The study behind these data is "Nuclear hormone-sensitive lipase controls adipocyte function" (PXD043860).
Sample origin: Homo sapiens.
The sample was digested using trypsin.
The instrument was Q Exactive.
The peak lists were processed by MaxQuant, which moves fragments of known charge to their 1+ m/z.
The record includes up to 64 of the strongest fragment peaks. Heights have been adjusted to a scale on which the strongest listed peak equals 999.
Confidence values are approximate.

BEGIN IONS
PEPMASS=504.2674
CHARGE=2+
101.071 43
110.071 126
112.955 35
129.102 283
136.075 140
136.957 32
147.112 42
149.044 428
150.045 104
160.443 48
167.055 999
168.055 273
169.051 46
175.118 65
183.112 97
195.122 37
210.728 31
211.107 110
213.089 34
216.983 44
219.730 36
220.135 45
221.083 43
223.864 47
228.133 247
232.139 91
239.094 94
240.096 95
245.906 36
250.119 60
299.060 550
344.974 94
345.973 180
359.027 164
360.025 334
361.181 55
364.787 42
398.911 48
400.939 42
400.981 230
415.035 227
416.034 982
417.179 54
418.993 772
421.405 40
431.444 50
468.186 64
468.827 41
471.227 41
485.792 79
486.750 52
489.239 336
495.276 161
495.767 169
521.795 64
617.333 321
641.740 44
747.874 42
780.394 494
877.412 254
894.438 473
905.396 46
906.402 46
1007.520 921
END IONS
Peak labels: [(1007.520, "p"), (780.394, "y6"), (894.438, "y7"), (489.239, "y4"), (617.333, "y5"), (877.412, "y7-NH3"), (228.133, "b2"), (136.075, "immonium Y"), (211.107, "b2-NH3"), (232.139, "y2"), (175.118, "y1"), (361.181, "y3"), (101.071, "immonium Q"), (471.227, "y4-H2O")]
Ranked matches:
#1 LNYKQEGR: 0.99
Mods: none; Elemental formula: C43H70N14O14; Theoretical neutral mass: 1006.5196 Da; Mass error: +0.6 ppm; Share of listed intensity explained: 32%; Species: Homo sapiens; Measured neutral mass: 1006.520 Da